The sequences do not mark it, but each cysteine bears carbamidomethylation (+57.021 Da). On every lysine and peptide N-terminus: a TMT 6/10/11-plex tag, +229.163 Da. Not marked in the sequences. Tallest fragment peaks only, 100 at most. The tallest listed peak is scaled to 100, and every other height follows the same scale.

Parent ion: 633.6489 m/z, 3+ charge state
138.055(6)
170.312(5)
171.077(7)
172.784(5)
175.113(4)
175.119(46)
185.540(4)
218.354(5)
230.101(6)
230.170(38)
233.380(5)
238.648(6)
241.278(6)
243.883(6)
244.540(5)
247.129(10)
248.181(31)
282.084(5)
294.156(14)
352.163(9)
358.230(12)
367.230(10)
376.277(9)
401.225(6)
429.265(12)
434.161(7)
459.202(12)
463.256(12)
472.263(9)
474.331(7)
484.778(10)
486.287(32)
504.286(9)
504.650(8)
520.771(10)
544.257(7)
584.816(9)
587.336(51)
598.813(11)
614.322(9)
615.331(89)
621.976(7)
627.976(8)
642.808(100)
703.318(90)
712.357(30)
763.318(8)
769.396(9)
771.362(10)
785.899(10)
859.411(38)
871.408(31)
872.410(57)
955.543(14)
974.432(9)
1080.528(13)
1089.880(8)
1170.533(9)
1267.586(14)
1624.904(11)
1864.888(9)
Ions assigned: 171.077 internal P(+15.99)G, 175.119 y1+, 230.101 y4-NH3++, 230.170 intact tag, 352.163 y7++, 358.230 b2+, 429.265 b3+, 459.202 y4-NH3+, 463.256 b8++, 486.287 b4+, 520.771 b9++, 587.336 a5+, 598.813 b11++, 615.331 b5+, 627.976 precursor-NH3+++, 642.808 y13++, 703.318 y7+, 712.357 b14++, 769.396 b7+, 771.362 y16++, 859.411 y9+, 974.432 y10+, 1080.528 b10-NH3+, 1170.533 y12-NH3+, 1267.586 y13-NH3+
Call: GAAGEPGRDGVP(+15.99)GGP(+15.99)GMR (confidence 0.50); else GAAGEPGRDGVP(+15.99)GGPGM(+15.99)R (confidence 0.20)
These differ only in where the modification sits.
Neutral mass: 1897.925 Da

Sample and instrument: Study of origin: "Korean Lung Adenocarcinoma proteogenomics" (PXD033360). Taxonomy: Homo sapiens. The sample: material: lung tissue; clinical group: never-smoker lung adenocarcinoma without EGFR or ALK alteration; extract: tryptic peptides, high-pH reversed-phase fraction, global proteome; fraction: 14. The sample was digested using trypsin. Instrument: Q Exactive, HCD.